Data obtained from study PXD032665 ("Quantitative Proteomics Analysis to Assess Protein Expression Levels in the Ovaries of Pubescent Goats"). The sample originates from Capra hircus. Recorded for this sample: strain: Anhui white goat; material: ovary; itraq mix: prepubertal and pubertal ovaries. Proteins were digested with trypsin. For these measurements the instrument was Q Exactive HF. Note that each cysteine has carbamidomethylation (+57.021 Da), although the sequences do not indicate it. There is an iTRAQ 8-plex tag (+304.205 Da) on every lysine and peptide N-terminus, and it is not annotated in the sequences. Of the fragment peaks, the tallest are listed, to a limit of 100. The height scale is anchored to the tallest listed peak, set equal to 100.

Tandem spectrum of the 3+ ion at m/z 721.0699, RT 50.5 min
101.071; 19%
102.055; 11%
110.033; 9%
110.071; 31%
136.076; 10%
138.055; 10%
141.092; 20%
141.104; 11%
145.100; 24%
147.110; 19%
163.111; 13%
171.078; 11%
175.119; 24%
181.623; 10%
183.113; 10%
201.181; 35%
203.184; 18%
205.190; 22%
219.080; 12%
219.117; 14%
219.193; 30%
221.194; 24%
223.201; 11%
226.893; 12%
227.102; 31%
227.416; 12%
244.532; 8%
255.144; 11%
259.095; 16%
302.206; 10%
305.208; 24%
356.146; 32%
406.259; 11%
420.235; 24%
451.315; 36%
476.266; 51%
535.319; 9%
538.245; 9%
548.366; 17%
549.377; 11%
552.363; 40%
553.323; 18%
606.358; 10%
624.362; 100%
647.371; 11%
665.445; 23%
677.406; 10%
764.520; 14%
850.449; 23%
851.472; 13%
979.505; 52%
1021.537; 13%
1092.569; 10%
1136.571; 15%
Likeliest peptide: TFAPEEISAM[+15.9949]VLTK [confident]
Modifications: oxidation on M10; Calculated monoisotopic mass: 2160.1962 Da; Error: -3.8 ppm; Share of listed intensity explained: 36%; Cleavages seen: 10 of 13; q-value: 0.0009; Precursor neutral mass: 2160.188 Da; Order taken from the database: P4-E5, S8-M10
Ions assigned:
m/z 451.32: y1
m/z 552.36: y2
m/z 665.45: y3
m/z 764.52: y4
m/z 535.32: y7++
m/z 406.26: b1
m/z 553.32: b2
m/z 624.36: b3
m/z 850.45: b5
m/z 979.51: b6
m/z 1092.57: b7
m/z 647.37: y9-H2O++
m/z 606.36: b3-H2O
m/z 102.06: imm. E
m/z 305.21: intact tag